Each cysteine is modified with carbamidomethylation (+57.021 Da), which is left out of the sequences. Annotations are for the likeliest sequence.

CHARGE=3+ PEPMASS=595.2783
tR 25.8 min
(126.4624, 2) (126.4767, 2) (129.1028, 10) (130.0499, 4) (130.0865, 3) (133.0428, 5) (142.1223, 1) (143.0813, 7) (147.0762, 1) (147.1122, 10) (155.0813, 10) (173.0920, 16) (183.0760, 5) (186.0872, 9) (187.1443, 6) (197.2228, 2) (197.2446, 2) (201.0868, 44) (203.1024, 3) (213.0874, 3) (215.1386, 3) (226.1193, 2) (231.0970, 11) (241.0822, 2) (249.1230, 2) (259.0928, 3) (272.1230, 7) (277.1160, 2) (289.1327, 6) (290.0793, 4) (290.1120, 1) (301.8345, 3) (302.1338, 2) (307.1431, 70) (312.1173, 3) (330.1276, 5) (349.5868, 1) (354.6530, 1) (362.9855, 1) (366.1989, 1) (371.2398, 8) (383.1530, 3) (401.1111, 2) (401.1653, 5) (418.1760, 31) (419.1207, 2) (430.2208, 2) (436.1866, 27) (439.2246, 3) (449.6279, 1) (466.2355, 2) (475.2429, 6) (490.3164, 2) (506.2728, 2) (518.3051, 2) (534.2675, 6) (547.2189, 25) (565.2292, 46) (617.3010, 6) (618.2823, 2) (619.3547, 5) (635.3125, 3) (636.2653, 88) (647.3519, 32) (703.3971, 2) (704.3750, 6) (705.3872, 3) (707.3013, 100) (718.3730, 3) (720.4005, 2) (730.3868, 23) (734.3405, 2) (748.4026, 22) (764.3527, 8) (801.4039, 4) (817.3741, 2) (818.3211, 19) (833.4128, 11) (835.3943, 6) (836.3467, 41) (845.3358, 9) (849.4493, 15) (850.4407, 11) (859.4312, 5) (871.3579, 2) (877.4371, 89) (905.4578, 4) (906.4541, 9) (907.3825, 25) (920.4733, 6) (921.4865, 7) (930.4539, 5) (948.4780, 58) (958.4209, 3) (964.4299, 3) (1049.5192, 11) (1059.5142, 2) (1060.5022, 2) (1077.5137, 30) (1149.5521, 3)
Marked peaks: 129.10 = y1-H2O, 130.09 = y1-NH3, 133.04 = imm C(cam), 143.08 = int(AA), 147.11 = y1, 173.09 = int(EA-CO), 183.08 = int(EA-H2O), 187.14 = a2, 201.09 = int(EA), 203.10 = int(ET-CO), 213.09 = int(ET-H2O), 215.14 = b2, 231.10 = int(ET), 241.08 = int(EE-H2O), 249.12 = int(FE-CO), 259.09 = int(EE), 272.12 = int(AEA), 277.12 = int(FE), 289.13 = y2-H2O, 290.08 = int(EC), 302.13 = int(TEA), 307.14 = y2, 312.12 = int(EAE-H2O), 330.13 = int(EAE), 371.24 = b3, 401.11 = int(EEC-H2O), 401.17 = int(EAEA), 418.18 = y3-H2O, 419.12 = int(EEC), 430.22 = b7-H2O^2+, 436.19 = y3, 439.22 = b7^2+, 466.24 = b8-NH3^2+, 490.32 = a4, 518.31 = b4, 534.27 = int(TRFE), 547.22 = y4-H2O, 565.23 = y4, 619.35 = a5, 636.27 = y5, 647.35 = b5, 707.30 = y6, 720.40 = a6, 730.39 = b6-H2O, 748.40 = b6, 836.35 = y7, 849.45 = a7, 859.43 = b7-H2O, 877.44 = b7, 907.38 = y8, 948.48 = b8, 1049.52 = a9, 1059.51 = b9-H2O, 1060.50 = b9-NH3, 1077.51 = b9
Hits:
- LTRFETEAEAAEECK 99%
Chemical formula: C74H118N20O29S; Monoisotopic mass: 1782.8094 Da; Mass error: +2.0 ppm; Share of listed intensity explained: 83%; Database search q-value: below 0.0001; Protein match: Obg-like ATPase 1 (SMACR_04940, A0A8S8ZFH1); Protein's organism: Sordaria macrospora; Neutral mass: 1782.813 Da; Order taken from the database: L1-T2

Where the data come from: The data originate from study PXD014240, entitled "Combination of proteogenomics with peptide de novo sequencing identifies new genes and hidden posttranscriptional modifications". The sample comes from Sordaria macrospora. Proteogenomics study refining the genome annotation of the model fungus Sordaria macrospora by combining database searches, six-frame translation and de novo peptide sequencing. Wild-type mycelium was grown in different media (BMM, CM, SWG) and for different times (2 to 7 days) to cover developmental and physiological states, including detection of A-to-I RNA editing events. The sample: strain: R19027 (wild type); genotype: wild type; genome: PRJNA391581; material: mycelium; time: 7 days; medium: BMM liquid medium; method: trypsin digestion, pH 8. The peptides come from proteins digested with trypsin.